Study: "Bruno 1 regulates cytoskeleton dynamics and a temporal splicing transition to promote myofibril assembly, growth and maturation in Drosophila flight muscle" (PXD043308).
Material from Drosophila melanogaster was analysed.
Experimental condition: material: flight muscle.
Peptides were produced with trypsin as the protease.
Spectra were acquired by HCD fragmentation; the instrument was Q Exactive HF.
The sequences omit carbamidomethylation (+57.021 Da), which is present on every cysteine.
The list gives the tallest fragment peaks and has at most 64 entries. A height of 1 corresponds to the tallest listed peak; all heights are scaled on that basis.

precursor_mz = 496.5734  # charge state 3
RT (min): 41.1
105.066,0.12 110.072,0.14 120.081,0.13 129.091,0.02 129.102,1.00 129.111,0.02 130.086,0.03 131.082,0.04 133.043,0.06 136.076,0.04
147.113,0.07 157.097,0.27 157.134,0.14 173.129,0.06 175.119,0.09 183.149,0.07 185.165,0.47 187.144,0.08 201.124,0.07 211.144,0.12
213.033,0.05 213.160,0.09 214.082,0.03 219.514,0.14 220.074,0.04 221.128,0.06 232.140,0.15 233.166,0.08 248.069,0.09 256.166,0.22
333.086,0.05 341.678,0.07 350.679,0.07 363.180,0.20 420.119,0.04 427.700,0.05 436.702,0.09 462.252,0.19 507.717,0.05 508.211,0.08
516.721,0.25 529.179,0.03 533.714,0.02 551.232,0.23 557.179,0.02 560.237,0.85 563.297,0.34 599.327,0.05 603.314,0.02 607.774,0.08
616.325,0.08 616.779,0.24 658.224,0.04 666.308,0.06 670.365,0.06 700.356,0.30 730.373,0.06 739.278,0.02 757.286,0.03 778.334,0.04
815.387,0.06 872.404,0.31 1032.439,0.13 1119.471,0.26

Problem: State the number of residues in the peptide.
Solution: Number of residues: 14.

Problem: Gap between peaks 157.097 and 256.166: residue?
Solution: Peak-to-peak difference 99.069; matches valine (V), residue mass 99.068.

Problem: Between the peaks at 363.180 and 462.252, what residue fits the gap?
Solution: Spacing 99.072 -> valine (V), residue mass 99.068.

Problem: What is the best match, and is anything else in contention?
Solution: GVVISCGDHTVMGR (confidence 0.99)

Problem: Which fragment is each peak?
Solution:
y1: 175.119
y2: 232.140
y3: 363.180
y4: 462.252
y5: 563.297
y6: 700.356
y6++: 350.679
y7: 815.387
y8: 872.404
y8++: 436.702
y9: 1032.439
y9++: 516.721
y10: 1119.471
y10++: 560.237
y11++: 616.779
y12++: 666.308
b2: 157.097
b3: 256.166
y6-H2O++: 341.678
y8-H2O++: 427.700
y9-H2O++: 507.717
y9-NH3++: 508.211
y10-H2O++: 551.232
y11-H2O++: 607.774
a2: 129.102
int. IS-CO: 173.129
int. VI-CO: 185.165
int. IS: 201.124
int. VI: 213.160
int. SC-CO: 220.074
int. SC: 248.069
int. CGD: 333.086
int. SCGD: 420.119
H immonium: 110.072
C(cam) immonium: 133.043